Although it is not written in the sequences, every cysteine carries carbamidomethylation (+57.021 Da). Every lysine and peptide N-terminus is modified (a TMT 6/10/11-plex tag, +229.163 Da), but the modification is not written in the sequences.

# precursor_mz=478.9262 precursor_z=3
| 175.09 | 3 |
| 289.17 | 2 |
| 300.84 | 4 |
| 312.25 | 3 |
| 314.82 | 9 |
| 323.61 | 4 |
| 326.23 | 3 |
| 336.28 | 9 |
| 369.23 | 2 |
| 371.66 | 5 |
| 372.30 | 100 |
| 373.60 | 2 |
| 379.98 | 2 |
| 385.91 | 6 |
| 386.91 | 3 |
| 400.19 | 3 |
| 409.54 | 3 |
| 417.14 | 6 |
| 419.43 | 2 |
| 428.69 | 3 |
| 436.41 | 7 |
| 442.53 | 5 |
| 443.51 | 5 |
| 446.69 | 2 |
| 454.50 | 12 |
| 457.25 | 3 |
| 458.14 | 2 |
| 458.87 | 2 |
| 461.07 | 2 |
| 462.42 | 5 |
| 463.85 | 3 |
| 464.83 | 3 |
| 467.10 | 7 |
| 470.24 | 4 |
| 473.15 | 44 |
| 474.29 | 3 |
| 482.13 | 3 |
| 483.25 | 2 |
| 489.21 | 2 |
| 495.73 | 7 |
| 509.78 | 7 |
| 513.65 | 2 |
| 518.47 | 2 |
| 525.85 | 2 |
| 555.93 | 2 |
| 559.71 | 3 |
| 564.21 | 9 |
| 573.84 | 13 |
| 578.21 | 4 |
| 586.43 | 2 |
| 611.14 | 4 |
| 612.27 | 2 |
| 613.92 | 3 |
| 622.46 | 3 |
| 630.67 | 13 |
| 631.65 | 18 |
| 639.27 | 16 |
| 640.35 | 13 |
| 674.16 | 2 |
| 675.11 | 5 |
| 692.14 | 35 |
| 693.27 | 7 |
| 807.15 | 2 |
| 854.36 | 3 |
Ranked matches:
1. RLEDQFQNR	0.99
Modifications: only the fixed ones; Molecular formula: C58[13C]4H100N19[15N]O19; Calculated monoisotopic mass: 1433.7578 Da; Error: -0.7 ppm; Explained intensity: 52%; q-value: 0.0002; Taxon: Mus musculus; Observed mass: 1433.757 Da
Peaks accounted for:
175.09 y1
289.17 y2
417.14 y3
564.21 y4
692.14 y5
807.15 y6
314.82 b3^2
372.30 b4^2
573.84 b7^2
630.67 b8^2
473.15 parent-18^3
693.27 y5 13C

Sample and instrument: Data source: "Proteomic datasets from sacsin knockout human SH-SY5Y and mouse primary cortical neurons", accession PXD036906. Sample species: Mus musculus. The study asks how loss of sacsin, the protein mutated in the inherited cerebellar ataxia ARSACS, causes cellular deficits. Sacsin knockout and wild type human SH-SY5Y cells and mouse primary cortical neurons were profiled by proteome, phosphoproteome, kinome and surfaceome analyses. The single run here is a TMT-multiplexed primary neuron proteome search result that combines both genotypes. The enzyme used for digestion was trypsin. Ions fragmented via CID. The fragment scans are low resolution (about ±0.5 m/z).